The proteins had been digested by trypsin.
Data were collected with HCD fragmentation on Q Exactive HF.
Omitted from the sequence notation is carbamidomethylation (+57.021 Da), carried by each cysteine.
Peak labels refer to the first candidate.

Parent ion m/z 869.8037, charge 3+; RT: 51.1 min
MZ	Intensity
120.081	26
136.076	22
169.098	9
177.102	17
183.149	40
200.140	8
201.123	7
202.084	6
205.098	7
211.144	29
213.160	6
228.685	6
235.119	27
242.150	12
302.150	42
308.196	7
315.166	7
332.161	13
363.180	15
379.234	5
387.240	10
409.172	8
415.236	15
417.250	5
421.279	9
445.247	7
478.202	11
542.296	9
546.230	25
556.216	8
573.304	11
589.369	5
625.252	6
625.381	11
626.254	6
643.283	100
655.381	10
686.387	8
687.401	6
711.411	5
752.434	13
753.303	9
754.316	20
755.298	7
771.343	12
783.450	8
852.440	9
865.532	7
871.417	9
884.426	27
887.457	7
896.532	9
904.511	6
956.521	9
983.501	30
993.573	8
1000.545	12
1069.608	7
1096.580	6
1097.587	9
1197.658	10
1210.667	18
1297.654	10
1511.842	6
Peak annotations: y3 +QDF (409.17); y4 +H (546.23); y5 +P (643.28); y6 +Q (771.34); y7 +L (884.43); y8 +V (983.50); y9 +L (1096.58); y11 +SN (1297.65); b2 +GF (205.10); b3 +P (302.15); b4 +L (415.24); b9 (956.52); b10 +I (1069.61); b11 +Q (1197.66); y5-NH3 (626.25); y6-NH3 (754.32); a2 (177.10); a4 (387.24); internal PA (169.10); internal PL-CO (183.15); internal LS (201.12); internal SN (202.08); internal PL (211.14); internal LV (213.16); internal PH (235.12); internal IQ (242.15); internal PLP (308.20); internal LSN (315.17); internal PAY (332.16); internal QPH (363.18); internal PLPA (379.23); internal PLPL (421.28); internal LPAY (445.25); internal PHQD (478.20); internal PLPAY (542.30); internal PAYIQ (573.30); internal PLPLPA (589.37); internal PLPAYI (655.38); internal PAYIQL (686.39); immonium F (120.08); immonium Y (136.08)
Rank 1: GFPLPLPAYIQLSNLVLQPHQDF
Reliability: 0.99
Chemical formula: C125H187N29O32; Precursor error: -0.2 ppm; Explained intensity: 78%; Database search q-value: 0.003; Neutral mass: 2606.389 Da; Cleavage: one end was not made by the enzyme